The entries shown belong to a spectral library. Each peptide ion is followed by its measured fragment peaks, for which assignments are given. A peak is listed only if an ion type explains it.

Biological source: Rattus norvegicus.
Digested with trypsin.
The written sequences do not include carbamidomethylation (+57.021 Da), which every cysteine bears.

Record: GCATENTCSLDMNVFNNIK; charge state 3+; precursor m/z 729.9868
102.055/34 [immonium E];
104.053/75 [immonium M];
120.081/97 [immonium F];
129.102/94 [y1-H2O];
130.086/65 [y1-NH3];
133.043/82 [immonium C(cam)];
147.113/63 [y1];
190.064/25 [a2];
218.059/65 [b2];
260.197/44 [y2];
289.096/31 [b3];
357.212/16 [y3-NH3];
361.116/18 [int(DMN)];
374.240/24 [y3];
376.162/41 [int(FNN)];
488.283/46 [y4];
618.323/17 [y5-NH3];
635.351/100 [y5];
734.421/36 [y6];
848.461/38 [y7];
1094.527/19 [y9]
Confidence in the match: 99%

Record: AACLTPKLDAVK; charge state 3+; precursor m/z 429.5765
115.087/100 [a2];
129.102/73 [y1-H2O];
130.086/53 [y1-NH3];
133.043/40 [immonium C(cam)];
143.082/33 [b2];
147.113/66 [y1];
159.113/13 [y3++];
246.181/10 [y2];
300.155/8 [int(LDA)];
317.218/12 [y3];
375.171/16 [int(CLT)];
385.742/18 [y7++];
432.247/10 [y4];
454.265/9 [int(PKLD)];
525.303/16 [int(PKLDA)];
527.318/7 [y5-H2O];
545.330/16 [y5];
624.373/21 [int(PKLDAV)];
770.478/27 [y7];
871.528/10 [y8]
Confidence in the match: 99%

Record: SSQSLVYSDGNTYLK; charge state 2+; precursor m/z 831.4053
101.071/100 [immonium Q];
129.102/23 [y1-H2O];
130.086/17 [y1-NH3];
136.076/44 [immonium Y];
147.076/15 [a2];
147.113/29 [y1];
157.061/23 [b2-H2O];
173.128/16 [int(SL-CO)];
175.071/13 [b2];
198.087/42 [int(SQ-H2O)];
201.123/22 [int(SL)];
203.066/7 [int(SD)];
216.098/32 [int(SQ)];
251.103/7 [int(YS)];
255.109/10 [int(GNT-H2O)];
260.197/25 [y2];
265.118/11 [int(TY)];
273.120/9 [int(GNT)];
285.119/33 [b3-H2O];
300.192/12 [int(SLV)];
303.129/21 [b3];
311.171/14 [int(QSL-H2O)];
329.182/8 [int(QSL)];
372.151/56 [b4-H2O];
390.161/30 [b4];
423.260/23 [y3];
485.236/15 [b5-H2O];
524.308/15 [y4];
695.371/27 [y6];
810.397/10 [y7];
897.431/33 [y8];
1060.492/46 [y9];
1159.560/25 [y10]
Confidence in the match: 99%

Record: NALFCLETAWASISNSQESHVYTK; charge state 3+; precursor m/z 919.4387
110.072/15 [immonium H];
120.081/66 [immonium F];
129.102/13 [y1-H2O];
130.086/8 [y1-NH3];
133.043/24 [immonium C(cam)];
136.076/11 [immonium Y];
147.113/21 [y1];
158.092/100 [a2];
159.091/54 [immonium W];
186.087/90 [b2];
243.134/9 [int(LE)];
246.127/29 [int(CL-CO)];
248.161/17 [y2];
258.123/17 [int(AW)];
271.176/13 [a3];
274.122/22 [int(CL)];
281.161/17 [b3-H2O];
282.145/24 [b3-NH3];
299.171/97 [b3];
308.106/25 [int(FC)];
345.156/7 [int(WAS)];
359.171/8 [int(TAW)];
403.163/16 [int(CLE)];
411.223/27 [y3];
421.191/17 [int(LFC)];
446.240/7 [b4];
510.292/13 [y4];
647.350/11 [y5];
734.382/12 [y6];
863.425/8 [y7];
1078.509/9 [y9];
1079.517/10 [y9 isotope];
1192.552/8 [y10];
1279.590/29 [y11];
1479.706/16 [y13];
1550.748/13 [y14];
1736.815/7 [y15]
Confidence in the match: 99%